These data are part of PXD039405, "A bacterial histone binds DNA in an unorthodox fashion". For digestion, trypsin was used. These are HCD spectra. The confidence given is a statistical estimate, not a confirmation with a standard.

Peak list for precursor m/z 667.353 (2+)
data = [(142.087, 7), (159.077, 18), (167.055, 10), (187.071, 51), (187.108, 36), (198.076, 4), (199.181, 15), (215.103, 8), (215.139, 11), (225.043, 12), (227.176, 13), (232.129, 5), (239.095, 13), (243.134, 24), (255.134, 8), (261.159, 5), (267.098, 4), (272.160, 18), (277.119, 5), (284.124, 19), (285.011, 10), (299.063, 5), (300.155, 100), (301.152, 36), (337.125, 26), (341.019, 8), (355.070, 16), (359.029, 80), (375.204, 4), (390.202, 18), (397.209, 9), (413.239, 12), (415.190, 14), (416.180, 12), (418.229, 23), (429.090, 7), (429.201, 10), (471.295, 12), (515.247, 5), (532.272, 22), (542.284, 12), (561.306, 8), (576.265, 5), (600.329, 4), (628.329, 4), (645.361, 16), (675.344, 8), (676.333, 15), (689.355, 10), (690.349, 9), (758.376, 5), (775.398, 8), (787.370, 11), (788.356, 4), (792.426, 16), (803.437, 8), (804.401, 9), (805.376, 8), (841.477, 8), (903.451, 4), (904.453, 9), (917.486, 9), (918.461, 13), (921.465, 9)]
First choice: DAILEFLNK[+58.0055]NV - likely
Neutral mass: 1332.691 Da
Fragment assignments: 159.077 [a2]; 187.071 [b2]; 215.103 [y2-17]; 232.129 [y2]; 272.160 [a3]; 300.155 [b3]; 375.204 [internal-FLN]; 390.202 [internal-LEF]; 413.239 [b4]; 415.190 [internal-NK[+58.0055]N]; 418.229 [y3]; 515.247 [y4-17]; 532.272 [y4]; 542.284 [b5]; 561.306 [internal-FLNK[+58.0055]]; 628.329 [y5-17]; 645.361 [y5]; 689.355 [b6]; 775.398 [y6-17]; 792.426 [y6]; 903.451 [y7-18]; 921.465 [y7]